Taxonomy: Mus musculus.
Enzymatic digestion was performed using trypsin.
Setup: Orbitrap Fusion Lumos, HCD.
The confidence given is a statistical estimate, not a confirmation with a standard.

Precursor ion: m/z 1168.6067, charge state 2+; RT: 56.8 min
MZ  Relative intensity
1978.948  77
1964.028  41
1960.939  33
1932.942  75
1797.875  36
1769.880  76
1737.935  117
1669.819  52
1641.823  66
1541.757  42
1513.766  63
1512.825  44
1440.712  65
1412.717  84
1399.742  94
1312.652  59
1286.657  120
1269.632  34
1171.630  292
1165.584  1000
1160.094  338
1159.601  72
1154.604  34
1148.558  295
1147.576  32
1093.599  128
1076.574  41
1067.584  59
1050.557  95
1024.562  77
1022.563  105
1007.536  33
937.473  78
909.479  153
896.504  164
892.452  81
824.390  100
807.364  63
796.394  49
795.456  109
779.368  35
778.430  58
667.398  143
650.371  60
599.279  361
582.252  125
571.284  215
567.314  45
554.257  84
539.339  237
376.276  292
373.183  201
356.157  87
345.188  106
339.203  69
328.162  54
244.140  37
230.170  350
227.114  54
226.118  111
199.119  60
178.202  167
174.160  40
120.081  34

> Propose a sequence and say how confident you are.
RSEPEPQILDFQTQQYK(tmt)
Assignment confidence: high

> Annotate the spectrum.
[(376.276, "y1"), (539.339, "y2"), (667.398, "y3"), (795.456, "y4"), (896.504, "y5"), (1024.562, "y6"), (1171.630, "y7"), (1286.657, "y8"), (1399.742, "y9"), (1512.825, "y10"), (1737.935, "y12"), (1964.028, "y14"), (244.140, "b2"), (373.183, "b3"), (599.279, "b5"), (824.390, "b7"), (937.473, "b8"), (1050.557, "b9"), (1165.584, "b10"), (1312.652, "b11"), (1440.712, "b12"), (1541.757, "b13"), (1669.819, "b14"), (1797.875, "b15"), (1960.939, "b16"), (650.371, "y3-NH3"), (778.430, "y4-NH3"), (1007.536, "y6-NH3"), (1154.604, "y7-NH3"), (1269.632, "y8-NH3"), (227.114, "b2-NH3"), (356.157, "b3-NH3"), (582.252, "b5-NH3"), (807.364, "b7-NH3"), (1147.576, "b10-H2O"), (1148.558, "b10-NH3"), (345.188, "a3"), (571.284, "a5"), (796.394, "a7"), (909.479, "a8"), (1022.563, "a9"), (1412.717, "a12"), (1513.766, "a13"), (1641.823, "a14"), (1769.880, "a15"), (1932.942, "a16"), (1159.601, "prec-H2O^2"), (1160.094, "prec-NH3^2"), (226.118, "int. PQ"), (339.203, "int. PQI"), (567.314, "int. PQILD"), (120.081, "imm(F)"), (230.170, "cleaved tag")]